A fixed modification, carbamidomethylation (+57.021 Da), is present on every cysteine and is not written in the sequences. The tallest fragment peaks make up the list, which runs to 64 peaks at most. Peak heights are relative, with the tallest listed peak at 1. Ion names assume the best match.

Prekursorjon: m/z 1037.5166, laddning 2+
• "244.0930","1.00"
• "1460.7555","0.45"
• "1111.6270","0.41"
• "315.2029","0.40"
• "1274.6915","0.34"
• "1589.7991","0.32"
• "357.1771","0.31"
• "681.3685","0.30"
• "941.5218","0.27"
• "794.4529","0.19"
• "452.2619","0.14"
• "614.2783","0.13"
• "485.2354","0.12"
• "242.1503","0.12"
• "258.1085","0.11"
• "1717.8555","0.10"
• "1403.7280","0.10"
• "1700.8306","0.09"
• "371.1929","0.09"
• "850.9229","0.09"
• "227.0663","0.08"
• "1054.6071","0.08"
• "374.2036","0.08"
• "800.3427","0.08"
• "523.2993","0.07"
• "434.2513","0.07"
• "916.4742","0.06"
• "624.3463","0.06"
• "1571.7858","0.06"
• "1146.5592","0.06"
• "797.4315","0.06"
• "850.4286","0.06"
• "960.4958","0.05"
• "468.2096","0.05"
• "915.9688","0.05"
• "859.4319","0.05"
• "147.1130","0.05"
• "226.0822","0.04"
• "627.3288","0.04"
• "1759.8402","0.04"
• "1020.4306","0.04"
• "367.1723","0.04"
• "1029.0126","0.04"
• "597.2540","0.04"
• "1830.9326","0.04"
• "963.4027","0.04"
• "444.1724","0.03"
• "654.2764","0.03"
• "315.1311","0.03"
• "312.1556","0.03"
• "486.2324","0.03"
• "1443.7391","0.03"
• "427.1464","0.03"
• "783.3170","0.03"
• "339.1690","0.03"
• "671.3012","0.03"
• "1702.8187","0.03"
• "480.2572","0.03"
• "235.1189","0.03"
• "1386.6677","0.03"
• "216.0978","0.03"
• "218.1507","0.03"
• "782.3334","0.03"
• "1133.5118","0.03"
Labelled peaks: 244.0930 b2 | 1460.7555 y14 | 1111.6270 y11 | 315.2029 y3 | 1274.6915 y12 | 1589.7991 y15 | 357.1771 b3 | 681.3685 y7 | 941.5218 y9 | 794.4529 y8 | 452.2619 y4 | 614.2783 b5 | 485.2354 b4 | 242.1503 internal-QL | 258.1085 internal-QE | 1717.8555 y16 | 1403.7280 y13 | 1700.8306 y16-NH3 | 371.1929 internal-LQE | 850.9229 y16-NH3++ | 227.0663 b2-NH3 | 1054.6071 y10 | 800.3427 b7 | 523.2993 y5 | 434.2513 y4-H2O | 916.4742 y17++ M+1 | 624.3463 y6 | 1571.7858 y15-H2O | 850.4286 y16-H2O++ | 468.2096 b4-NH3 | 915.9688 y17++ | 859.4319 y16++ | 147.1130 y1 | 226.0822 b2-H2O | 1759.8402 b16 | 1020.4306 b9 | 367.1723 internal-GTAH | 1029.0126 precursor-NH3++ | 597.2540 b5-NH3 | 1830.9326 y17 | 963.4027 b8 | 444.1724 internal-QEGE | 654.2764 b6-NH3 | 315.1311 internal-QEG | 486.2324 b4 M+1 | 1443.7391 y14-NH3 | 783.3170 b7-NH3 | 339.1690 b3-H2O | 671.3012 b6 | 235.1189 internal-HP | 216.0978 a2 | 218.1507 y2 | 782.3334 b7-H2O | 1133.5118 b10
Top candidate: DQLQEGEYGLFLGTAHPAK
Confidence in the match: very strong
Modified residues: none
Chemical formula: C93H140N24O30
Theoretical neutral mass: 2073.0167 Da
Precursor error: +0.9 ppm
Matched intensity: 94%
Bonds covered: 17 of 18
Source protein: Threonine synthase (thrC, A0A6L9JS78)
Residues: 363-381
Observed mass: 2073.019 Da
Residues whose order the peaks leave open: D1-Q2

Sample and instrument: Source species: Photorhabdus laumondii. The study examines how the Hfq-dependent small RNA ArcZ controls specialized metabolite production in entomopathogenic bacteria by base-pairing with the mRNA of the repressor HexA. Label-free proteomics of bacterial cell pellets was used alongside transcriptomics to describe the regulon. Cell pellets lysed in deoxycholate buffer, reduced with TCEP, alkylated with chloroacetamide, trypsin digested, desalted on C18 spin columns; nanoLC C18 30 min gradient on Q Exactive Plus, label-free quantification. Enzyme: trypsin.